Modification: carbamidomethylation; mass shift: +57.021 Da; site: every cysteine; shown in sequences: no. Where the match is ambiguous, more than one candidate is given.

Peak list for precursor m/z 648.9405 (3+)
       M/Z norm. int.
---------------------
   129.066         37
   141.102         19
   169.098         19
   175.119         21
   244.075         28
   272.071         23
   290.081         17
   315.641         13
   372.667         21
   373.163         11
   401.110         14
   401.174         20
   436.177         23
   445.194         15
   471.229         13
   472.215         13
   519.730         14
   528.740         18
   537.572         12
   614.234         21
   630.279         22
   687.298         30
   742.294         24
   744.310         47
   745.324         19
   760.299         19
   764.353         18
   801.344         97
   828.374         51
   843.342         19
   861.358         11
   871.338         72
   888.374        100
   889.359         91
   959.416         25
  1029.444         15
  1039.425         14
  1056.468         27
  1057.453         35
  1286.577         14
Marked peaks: 888.374 -> y9; 801.344 -> y8; 889.359 -> b7; 871.338 -> b7-H2O; 828.374 -> y16 2+; 744.310 -> y7; 1057.453 -> b9; 687.298 -> y6; 1056.468 -> y11; 959.416 -> y10; 742.294 -> b6-H2O; 272.071 -> b2-H2O; 436.177 -> b7-H2O 2+; 630.279 -> y5; 175.119 -> y1; 372.667 -> y7 2+; 614.234 -> b5-H2O; 401.174 -> y8 2+; 141.102 -> int(PA-CO); 169.098 -> int(PA); 760.299 -> b6; 528.740 -> y11 2+; 290.081 -> b2; 1029.444 -> a9; 401.110 -> b3-H2O; 1039.425 -> b9-H2O; 519.730 -> y11-H2O 2+; 315.641 -> y5 2+; 471.229 -> int(EGRQ); 472.215 -> y3; 861.358 -> a7
What it could be:
1. ECEGRQEPASGGGGTCHR (0.99)
Mods: only the fixed ones | Formula: C73H117N29O30S2 | Calculated monoisotopic mass: 1943.7963 Da | Intensity explained: 85% | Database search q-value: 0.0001 | Source protein: Ephrin type-B receptor 6 (EPHB6, O15197) | Taxon: Homo sapiens | Order not shown by the fragments: E1-C2, E3-Q6, G14-T15, C16-H17

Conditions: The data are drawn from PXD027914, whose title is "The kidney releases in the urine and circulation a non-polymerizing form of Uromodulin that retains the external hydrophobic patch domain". The origin of the sample is Homo sapiens. Recorded for this sample: material: urine; method: Orbitrap Exploris 480, FAIMS 3 compensation voltages, 180 min gradient. Protein digestion was performed with trypsin. For these spectra the fragmentation method was HCD.